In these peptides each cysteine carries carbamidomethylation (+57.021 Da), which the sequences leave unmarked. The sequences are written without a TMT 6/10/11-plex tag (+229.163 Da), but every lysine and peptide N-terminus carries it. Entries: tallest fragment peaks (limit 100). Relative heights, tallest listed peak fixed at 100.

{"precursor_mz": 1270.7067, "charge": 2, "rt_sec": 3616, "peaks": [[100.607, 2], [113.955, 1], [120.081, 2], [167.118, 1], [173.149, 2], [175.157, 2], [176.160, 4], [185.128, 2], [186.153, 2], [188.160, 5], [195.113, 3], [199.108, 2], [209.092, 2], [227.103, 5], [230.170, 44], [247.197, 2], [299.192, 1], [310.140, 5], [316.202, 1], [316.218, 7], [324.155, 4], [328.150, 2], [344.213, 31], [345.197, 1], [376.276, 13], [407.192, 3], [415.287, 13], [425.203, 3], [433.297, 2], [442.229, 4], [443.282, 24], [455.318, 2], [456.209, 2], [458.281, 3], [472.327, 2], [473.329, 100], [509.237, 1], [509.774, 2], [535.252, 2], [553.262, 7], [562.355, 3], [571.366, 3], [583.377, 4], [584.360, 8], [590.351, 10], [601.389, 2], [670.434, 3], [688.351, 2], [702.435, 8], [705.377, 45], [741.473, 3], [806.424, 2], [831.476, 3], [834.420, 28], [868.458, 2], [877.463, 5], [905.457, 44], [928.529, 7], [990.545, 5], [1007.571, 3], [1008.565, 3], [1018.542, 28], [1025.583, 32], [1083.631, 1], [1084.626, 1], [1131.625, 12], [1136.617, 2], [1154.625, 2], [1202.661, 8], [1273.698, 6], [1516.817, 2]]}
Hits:
1. NVFDEAILAALEPPETQPK (0.99)
PTMs: only the fixed ones
Theoretical neutral mass: 2539.3940 Da
Error: +1.9 ppm
Matched intensity: 90%
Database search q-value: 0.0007
From protein: Isoform 1 of Cell division control protein 42 homolog (Cdc42, P60766-1)
Species: Mus musculus
Precursor neutral mass: 2539.399 Da
Order not shown by the fragments: none
Fragment ions:
m/z 120.081: imm(F)
m/z 167.118: int PP-CO
m/z 185.128: int AI
m/z 195.113: int PP
m/z 199.108: int EP-CO
m/z 209.092: int EP-H2O
m/z 227.103: int EP
m/z 230.170: intact tag
m/z 310.140: int PET-H2O
m/z 316.218: a1
m/z 324.155: int EPP
m/z 328.150: int PET
m/z 344.213: b1
m/z 376.276: y1
m/z 415.287: a2
m/z 425.203: int PPET
m/z 443.282: b2
m/z 455.318: y2-H2O
m/z 456.209: int PETQ
m/z 473.329: y2
m/z 553.262: int PPETQ
m/z 562.355: a3
m/z 583.377: y3-H2O
m/z 584.360: y3-NH3
m/z 590.351: b3
m/z 601.389: y3
m/z 688.351: b4-NH3
m/z 702.435: y4
m/z 705.377: b4
m/z 806.424: a5
m/z 831.476: y5
m/z 834.420: b5
m/z 877.463: a6
m/z 905.457: b6
m/z 928.529: y6
m/z 990.545: a7
m/z 1007.571: y7-H2O
m/z 1008.565: y7-NH3
m/z 1018.542: b7
m/z 1025.583: y7
m/z 1131.625: b8
m/z 1136.617: y8-H2O
m/z 1154.625: y8
m/z 1202.661: b9
m/z 1273.698: b10

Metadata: Derived from Mus musculus. Sample conditions: strain: C57BL/6 background; material: tibialis anterior muscle; health: mixed: healthy and Duchenne muscular dystrophy models; time: 80 weeks of age; multiplexed genotypes: wild type, mdx, mdx52 (3 mice each); fraction: IEF fraction 20. Digest: trypsin. Spectra were acquired by HCD fragmentation; the instrument was Q Exactive.